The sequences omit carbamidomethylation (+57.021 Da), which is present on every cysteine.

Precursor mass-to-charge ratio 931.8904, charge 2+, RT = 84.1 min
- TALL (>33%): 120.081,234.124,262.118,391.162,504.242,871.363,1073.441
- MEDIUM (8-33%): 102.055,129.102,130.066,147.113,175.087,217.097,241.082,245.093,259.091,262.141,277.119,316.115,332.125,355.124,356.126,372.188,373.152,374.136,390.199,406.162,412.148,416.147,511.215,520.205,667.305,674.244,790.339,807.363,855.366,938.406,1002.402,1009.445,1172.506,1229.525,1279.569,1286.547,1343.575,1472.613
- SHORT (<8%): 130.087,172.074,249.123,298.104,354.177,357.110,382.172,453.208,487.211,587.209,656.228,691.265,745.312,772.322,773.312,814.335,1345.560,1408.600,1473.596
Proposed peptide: NFEEGGGVAMGM[+15.9949]YNQDK
Probability correct: 75%
Not ruled out: NFEEGGGVAM[+15.9949]GMYNQDK (25%)
Localization is not certain.
Source protein: Isocitrate dehydrogenase [NADP] cytoplasmic (IDH1, O75874)
Location: 171-187
Organism: Homo sapiens
Fragment assignments under the best match: 102.055 imm E | 120.081 imm F | 129.102 y1-18 | 130.087 y1-17 | 147.113 y1 | 234.124 a2 | 241.082 int. EE-18 | 245.093 b2-17 | 249.123 int. FE-28 | 259.091 int. EE | 262.118 b2 | 262.141 y2 | 277.119 int. FE | 298.104 int. EEG-18 | 316.115 int. EEG | 372.188 y3-18 | 373.152 b3-18 | 374.136 b3-17 | 390.199 y3 | 391.162 b3 | 406.162 int. FEE | 487.211 y4-17 | 504.242 y4 | 520.205 b4 | 667.305 y5 | 674.244 b7-17 | 691.265 b7 | 772.322 b8-18 | 773.312 b8-17 | 790.339 b8 | 807.363 y7-64 | 814.335 y6 | 871.363 y7 | 938.406 y8-64 | 1002.402 y8 | 1009.445 y9-64 | 1073.441 y9 | 1172.506 y10 | 1229.525 y11 | 1279.569 y13-64 | 1286.547 y12 | 1343.575 y13 | 1472.613 y14

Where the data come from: The sample was sourced from Homo sapiens. Experimental condition: method: Q Exactive, LC-MS/MS. The fragmentation method was HCD.